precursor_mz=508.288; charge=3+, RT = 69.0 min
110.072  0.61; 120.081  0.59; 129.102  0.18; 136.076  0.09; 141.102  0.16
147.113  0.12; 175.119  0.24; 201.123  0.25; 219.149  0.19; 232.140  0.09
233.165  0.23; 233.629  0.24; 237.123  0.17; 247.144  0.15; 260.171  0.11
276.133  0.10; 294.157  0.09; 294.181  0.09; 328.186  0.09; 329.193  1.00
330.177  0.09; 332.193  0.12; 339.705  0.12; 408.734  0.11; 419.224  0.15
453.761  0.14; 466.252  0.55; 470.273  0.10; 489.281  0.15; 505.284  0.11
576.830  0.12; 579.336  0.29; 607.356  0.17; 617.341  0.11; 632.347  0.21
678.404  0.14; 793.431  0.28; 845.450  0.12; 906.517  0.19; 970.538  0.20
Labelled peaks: {"imm. H": 110.072, "imm. F": 120.081, "y1": 175.119, "int FV-CO": 219.149, "y2": 232.140, "y4(2+)": 233.629, "int FV": 247.144, "int QF": 276.133, "int VLD": 328.186, "y3": 329.193, "y6(2+)": 339.705, "y8(2+)": 453.761, "y4": 466.252, "y10(2+)": 576.830, "y5": 579.336, "b4": 617.341, "y11-NH3(2+)": 632.347, "y6": 678.404, "y7": 793.431, "b6": 845.450, "y8": 906.517}
Proposed peptides:
1. K[+114.0429]QFVLDVLHPGR | 99%
Modifications: a diglycine remnant of ubiquitin on K1; Monoisotopic mass: 1521.8416 Da

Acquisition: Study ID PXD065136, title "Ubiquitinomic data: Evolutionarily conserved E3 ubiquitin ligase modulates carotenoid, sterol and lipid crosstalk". Taxonomy: Phaffia rhodozyma. Sample conditions: strain: CBS 6938; genotype: wild type; material: cells; time: 12 h culture; extract: K-ε-GG ubiquitin remnant peptide enrichment. Proteolysis: trypsin. For these measurements the instrument was Q Exactive HF-X and fragmentation was done by HCD.